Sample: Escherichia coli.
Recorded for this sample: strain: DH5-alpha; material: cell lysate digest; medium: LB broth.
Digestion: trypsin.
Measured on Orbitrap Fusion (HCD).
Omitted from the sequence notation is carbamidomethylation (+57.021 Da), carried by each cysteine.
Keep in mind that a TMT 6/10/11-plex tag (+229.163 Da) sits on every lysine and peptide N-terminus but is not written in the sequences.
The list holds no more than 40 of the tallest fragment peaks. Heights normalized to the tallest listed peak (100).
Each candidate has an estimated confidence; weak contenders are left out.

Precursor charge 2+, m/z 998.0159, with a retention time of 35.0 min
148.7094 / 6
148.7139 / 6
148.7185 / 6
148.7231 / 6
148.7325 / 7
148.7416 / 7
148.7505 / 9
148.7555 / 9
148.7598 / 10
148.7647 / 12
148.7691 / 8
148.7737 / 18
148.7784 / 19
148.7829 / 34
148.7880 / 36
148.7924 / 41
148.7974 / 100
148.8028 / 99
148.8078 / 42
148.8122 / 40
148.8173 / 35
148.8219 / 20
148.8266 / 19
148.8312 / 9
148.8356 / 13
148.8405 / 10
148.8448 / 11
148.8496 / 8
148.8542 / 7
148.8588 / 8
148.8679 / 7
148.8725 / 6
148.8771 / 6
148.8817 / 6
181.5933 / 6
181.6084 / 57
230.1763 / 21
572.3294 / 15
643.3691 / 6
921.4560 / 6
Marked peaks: 572.3294 b3+, 643.3691 b4+, 921.4560 b6+
Putative IDs: {"INDAYDSEYFATK": "30%"}
Precursor neutral mass: 1994.017 Da